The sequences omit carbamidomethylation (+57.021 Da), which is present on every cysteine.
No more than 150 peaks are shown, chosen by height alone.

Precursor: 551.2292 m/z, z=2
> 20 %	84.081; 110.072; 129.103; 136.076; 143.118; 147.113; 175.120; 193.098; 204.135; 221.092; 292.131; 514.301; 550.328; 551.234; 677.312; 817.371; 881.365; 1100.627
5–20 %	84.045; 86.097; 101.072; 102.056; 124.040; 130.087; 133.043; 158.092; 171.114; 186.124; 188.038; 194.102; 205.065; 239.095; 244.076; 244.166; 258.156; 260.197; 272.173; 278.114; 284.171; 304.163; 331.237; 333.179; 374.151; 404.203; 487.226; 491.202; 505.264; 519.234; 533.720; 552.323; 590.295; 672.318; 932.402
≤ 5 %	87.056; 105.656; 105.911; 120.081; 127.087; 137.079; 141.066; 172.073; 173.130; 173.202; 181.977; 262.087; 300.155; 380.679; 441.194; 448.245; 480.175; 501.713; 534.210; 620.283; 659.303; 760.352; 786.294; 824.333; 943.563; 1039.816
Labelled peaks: y1+ +K (147.113), y2+ +G (204.135), y3+ +E (333.179), y5+ +TA (505.264), y6+ +D (620.283), y7+ +G (677.312), y8+ +M(ox) (824.333), y9+ +G (881.365), y9++ (441.194), b2+ +GY (221.092), b3+ +G (278.114), y1-H2O+ (129.103), y1-NH3+ (130.087), y2-H2O+ (186.124), y7-H2O+ (659.303), y8-CH4SO+ (760.352), y9-CH4SO+ (817.371), a2+ (193.098), precursor-CH4SO++ (519.234), precursor++ (551.234), internal GM(ox)G (262.087), immonium E-H2O (84.045), immonium K-NH3 (84.081), immonium E (102.056), immonium Y (136.076), immonium Y isotope (137.079), a2+ isotope (194.102)
Sequences that fit:
1. GYGM(ox)GDTAEGK, probability 0.99
PTMs: oxidation on M4
Formula: C44H68N12O19S
Mass error: -0.5 ppm
Matched intensity: 46%
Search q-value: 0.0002
From protein: Pyruvate dehydrogenase E1 component (aceE, A0A330GE00)
Position in protein: 394-404
Organism: Enterobacter cloacae
Residues the ladder does not order: G1-Y2, T7-A8

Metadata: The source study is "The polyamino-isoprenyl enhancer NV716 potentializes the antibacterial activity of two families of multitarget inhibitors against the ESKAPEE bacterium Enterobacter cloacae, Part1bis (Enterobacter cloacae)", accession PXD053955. Sample source (organism): Enterobacter cloacae. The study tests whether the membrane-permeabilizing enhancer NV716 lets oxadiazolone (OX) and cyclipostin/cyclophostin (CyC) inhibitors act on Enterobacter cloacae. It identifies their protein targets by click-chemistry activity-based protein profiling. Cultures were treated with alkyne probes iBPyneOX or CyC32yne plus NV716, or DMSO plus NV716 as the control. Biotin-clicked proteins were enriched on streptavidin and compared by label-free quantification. Digestion was done with trypsin. The instrument was Q Exactive Plus. Multiply charged fragments may be listed at their singly charged m/z, since the data were charge-deconvoluted.